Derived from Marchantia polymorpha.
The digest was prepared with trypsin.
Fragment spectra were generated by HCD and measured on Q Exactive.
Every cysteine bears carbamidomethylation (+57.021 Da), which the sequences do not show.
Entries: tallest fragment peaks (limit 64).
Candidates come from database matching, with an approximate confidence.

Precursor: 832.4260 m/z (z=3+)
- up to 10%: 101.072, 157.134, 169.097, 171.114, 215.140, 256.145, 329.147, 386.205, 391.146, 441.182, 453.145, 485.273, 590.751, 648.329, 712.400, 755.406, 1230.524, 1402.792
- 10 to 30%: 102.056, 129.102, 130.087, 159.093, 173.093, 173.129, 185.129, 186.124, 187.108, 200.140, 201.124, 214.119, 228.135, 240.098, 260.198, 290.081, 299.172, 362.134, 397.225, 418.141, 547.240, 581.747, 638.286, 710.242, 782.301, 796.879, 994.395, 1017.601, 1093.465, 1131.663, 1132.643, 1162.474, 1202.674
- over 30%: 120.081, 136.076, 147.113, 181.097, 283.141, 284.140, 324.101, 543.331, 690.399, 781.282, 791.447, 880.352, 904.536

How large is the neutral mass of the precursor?
It is 2494.256 Da, since (m/z − 1.00728) × 3 gives that value.

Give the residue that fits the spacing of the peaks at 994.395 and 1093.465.
The step is 99.070; valine (V) has residue mass 99.068 and matches it.

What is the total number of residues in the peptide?
Residues: 21.

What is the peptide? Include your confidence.
YCEQEAVNVSLANLLTFPWIK, probability 0.99

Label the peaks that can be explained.
- 101.072: immonium Q
- 102.056: immonium E
- 120.081: immonium F
- 129.102: y1-H2O
- 130.087: y1-NH3
- 136.076: immonium Y
- 147.113: y1
- 157.134: int LA-CO
- 159.093: immonium W
- 169.097: int VS-H2O
- 171.114: int AV
- 173.129: int SL-CO
- 185.129: int LA
- 186.124: int VN-CO
- 187.108: int VS
- 200.140: int NL-CO
- 201.124: int SL
- 214.119: int VN
- 215.140: int LT
- 228.135: int NL
- 256.145: int PW-CO
- 260.198: y2
- 284.140: int PW
- 290.081: int CE
- 299.172: int LAN
- 324.101: b2
- 329.147: int QEA
- 386.205: int SLAN
- 397.225: int PWI
- 418.141: int CEQ
- 453.145: b3
- 543.331: y4
- 690.399: y5
- 710.242: b5
- 781.282: b6
- 791.447: y6
- 880.352: b7
- 904.536: y7
- 994.395: b8
- 1093.465: b9
- 1131.663: y9

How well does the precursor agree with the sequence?
The theoretical m/z is 832.4262, which gives an error of -0.2 ppm.

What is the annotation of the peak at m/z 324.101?
m/z 324.101 is assigned as b2, that is, the first 2 residues (YC), charge 1+.

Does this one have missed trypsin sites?
Missed sites: 0.